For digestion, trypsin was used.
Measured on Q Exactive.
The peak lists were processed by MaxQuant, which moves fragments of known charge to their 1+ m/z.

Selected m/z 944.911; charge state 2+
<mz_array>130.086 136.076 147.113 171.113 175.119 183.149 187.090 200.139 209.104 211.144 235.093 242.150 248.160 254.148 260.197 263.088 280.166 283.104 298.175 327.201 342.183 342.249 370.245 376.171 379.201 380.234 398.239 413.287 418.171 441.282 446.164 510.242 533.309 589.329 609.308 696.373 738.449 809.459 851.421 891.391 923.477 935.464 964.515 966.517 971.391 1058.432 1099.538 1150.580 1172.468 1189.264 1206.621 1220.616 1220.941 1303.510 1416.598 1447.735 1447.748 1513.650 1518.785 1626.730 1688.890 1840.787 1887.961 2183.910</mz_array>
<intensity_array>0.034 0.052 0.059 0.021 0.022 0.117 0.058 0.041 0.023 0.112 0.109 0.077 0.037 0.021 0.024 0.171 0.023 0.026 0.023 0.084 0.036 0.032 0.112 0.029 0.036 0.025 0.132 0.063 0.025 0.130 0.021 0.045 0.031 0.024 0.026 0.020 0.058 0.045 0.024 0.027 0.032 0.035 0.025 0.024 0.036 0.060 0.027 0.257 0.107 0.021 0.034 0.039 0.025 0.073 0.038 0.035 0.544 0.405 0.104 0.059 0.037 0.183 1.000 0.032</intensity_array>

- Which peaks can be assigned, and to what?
  y1 147.11, y2 248.16, y3 379.20, y4 510.24, y5 609.31, y8 971.39, y9 1058.43, y10 1172.47, y11 1303.51, y12 1416.60, y13 1513.65, y14 1626.73, b2 263.09, b3 376.17, y1-NH3 130.09, a2 235.09, int. MLP 342.18

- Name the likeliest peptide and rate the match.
  1. MMLPLMNSSC(cam)DVMMTK [99%]

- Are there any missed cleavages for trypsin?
  No missed sites.